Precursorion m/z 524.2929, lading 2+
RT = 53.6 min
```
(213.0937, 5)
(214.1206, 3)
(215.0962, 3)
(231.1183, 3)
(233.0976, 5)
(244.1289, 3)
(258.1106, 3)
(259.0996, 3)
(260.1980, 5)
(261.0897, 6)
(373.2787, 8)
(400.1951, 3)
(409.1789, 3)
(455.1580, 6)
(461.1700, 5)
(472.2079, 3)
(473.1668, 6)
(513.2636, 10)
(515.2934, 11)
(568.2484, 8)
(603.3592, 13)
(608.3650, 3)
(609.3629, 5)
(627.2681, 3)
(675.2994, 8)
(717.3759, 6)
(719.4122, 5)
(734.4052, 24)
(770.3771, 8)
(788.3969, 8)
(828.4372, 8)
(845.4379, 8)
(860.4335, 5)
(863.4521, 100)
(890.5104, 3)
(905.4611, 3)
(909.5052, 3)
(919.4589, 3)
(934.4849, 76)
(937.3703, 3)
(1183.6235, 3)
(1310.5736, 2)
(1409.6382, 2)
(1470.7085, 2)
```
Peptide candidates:
1) IAEMETLLK: 0.99
Mods: none
Share of listed intensity explained: 70%
Protein: Proteasome activator complex subunit 1 (PSME1, C1BGH6)
Residues: 37-45
Protein's organism: Oncorhynchus mykiss
Peak identities: 260.1980 y2 | 373.2787 y3 | 603.3592 y5 | 734.4052 y6 | 863.4521 y7 | 934.4849 y8 | 675.2994 b6 | 788.3969 b7 | 717.3759 y6-NH3 | 845.4379 y7-H2O | 770.3771 b7-H2O | 515.2934 p-H2O++ | 261.0897 int. EM | 461.1700 int. AEME

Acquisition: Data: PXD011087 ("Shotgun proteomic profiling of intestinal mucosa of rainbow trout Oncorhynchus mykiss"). The sample was sourced from Oncorhynchus mykiss. Rainbow trout were bath-exposed to Yersinia ruckeri biotype 1 (CSF007-82) or biotype 2 (A7959-11), or mock-exposed to sterile broth, and the posterior intestinal mucosa was sampled to profile proteome changes. Pools of three fish form three biological replicates per group; these runs are the information-dependent acquisition runs at 3 days post exposure. Experimental condition: material: posterior intestinal mucosa; treatment: Yersinia ruckeri biotype 1 (CSF007-82) bath exposure; time: 3 days post exposure; extract: FASP tryptic digest. Proteolytic enzyme: trypsin. Analysis was carried out on TripleTOF 5600.